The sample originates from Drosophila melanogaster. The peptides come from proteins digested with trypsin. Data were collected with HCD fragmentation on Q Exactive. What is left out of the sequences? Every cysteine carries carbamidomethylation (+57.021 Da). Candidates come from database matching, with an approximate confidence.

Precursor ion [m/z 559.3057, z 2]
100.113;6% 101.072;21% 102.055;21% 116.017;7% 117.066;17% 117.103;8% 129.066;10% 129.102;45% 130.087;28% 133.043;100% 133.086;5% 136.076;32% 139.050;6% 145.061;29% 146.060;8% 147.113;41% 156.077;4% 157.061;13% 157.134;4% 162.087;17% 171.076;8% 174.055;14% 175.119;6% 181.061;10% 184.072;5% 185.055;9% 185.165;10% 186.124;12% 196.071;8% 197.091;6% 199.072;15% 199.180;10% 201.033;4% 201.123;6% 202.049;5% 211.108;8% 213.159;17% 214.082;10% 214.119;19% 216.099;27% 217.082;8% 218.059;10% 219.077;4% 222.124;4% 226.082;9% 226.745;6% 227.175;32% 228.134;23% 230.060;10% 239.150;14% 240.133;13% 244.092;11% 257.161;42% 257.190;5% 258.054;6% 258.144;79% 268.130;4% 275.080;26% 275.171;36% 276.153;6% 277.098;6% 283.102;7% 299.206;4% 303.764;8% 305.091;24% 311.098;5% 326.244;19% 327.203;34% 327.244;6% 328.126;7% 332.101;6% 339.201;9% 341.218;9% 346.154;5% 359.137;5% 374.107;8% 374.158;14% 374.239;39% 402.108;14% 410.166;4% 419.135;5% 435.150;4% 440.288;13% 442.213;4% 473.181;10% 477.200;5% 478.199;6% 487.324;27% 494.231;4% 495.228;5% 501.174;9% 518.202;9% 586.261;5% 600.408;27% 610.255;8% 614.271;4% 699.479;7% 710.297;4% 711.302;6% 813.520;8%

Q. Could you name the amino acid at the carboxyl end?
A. Lysine (K)

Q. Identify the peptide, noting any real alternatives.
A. SGCNVLLVQK
P(correct): 0.99
Other contenders: nothing close

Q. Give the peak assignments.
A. 101.072 -> imm. Q, 117.066 -> a2, 129.102 -> y1-H2O, 130.087 -> y1-NH3, 133.043 -> imm. C(cam), 145.061 -> b2, 147.113 -> y1, 257.161 -> y2-H2O, 258.144 -> y2-NH3, 275.171 -> y2, 277.098 -> a3, 305.091 -> b3, 326.244 -> VLL internal, 327.203 -> NVL internal, 332.101 -> GCN internal, 341.218 -> LVQ internal, 374.239 -> y3, 402.108 -> b4-NH3, 419.135 -> b4, 440.288 -> NVLL internal, 487.324 -> y4, 501.174 -> b5-NH3, 518.202 -> b5, 600.408 -> y5, 699.479 -> y6, 813.520 -> y7